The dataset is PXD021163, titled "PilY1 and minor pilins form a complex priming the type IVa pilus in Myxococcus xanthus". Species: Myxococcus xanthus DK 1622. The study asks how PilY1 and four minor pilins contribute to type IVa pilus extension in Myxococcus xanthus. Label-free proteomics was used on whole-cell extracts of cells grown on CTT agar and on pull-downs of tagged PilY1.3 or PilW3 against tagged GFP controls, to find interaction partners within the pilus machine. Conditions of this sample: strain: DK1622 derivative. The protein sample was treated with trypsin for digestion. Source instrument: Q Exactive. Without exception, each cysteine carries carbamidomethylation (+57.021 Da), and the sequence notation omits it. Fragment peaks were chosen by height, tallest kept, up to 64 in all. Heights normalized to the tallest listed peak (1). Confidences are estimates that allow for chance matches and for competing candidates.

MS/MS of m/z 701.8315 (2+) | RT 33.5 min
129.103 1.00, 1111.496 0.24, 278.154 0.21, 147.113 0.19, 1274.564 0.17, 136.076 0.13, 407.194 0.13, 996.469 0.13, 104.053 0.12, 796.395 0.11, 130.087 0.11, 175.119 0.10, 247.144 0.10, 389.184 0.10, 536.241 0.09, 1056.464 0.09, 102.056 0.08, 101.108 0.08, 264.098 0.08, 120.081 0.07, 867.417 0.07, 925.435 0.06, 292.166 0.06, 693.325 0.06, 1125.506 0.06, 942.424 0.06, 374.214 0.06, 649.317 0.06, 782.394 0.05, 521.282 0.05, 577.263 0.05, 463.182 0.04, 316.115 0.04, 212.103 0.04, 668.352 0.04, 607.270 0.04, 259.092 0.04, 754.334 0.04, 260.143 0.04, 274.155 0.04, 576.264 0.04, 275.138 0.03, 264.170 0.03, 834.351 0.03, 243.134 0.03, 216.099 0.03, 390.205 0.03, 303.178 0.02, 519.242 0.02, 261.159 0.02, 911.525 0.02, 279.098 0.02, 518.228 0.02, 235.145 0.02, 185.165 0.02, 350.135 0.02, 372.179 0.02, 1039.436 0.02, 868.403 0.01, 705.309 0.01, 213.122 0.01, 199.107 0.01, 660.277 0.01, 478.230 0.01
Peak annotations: 147.113 y1; 278.154 y2; 536.241 y4; 649.317 y5; 796.395 y6; 925.435 y7; 1111.496 y9; 1274.564 y10; 292.166 b2; 407.194 b3; 478.230 b4; 607.270 b5; 754.334 b6; 867.417 b7; 996.469 b8; 1125.506 b9; 129.103 y1-18; 130.087 y1-17; 260.143 y2-18; 518.228 y4-18; 274.155 b2-18; 275.138 b2-17; 389.184 b3-18; 101.108 a1; 264.170 a2; 693.325 prec-17^2; 243.134 internal LE; 259.092 internal EE; 261.159 internal FL; 279.098 internal YD; 316.115 internal DAE; 350.135 internal YDA; 372.179 internal LEE; 390.205 internal EFL; 463.182 internal DAEF; 519.242 internal EFLE; 102.056 imm. E; 104.053 imm. M; 120.081 imm. F; 136.076 imm. Y
Proposed sequence: KYDAEFLEEMK (firm)
Mods: none | Molecular formula: C63H95N13O21S | Backbone bonds with an ion: 10 of 10 | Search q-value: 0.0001 | Stretches of unproven order: none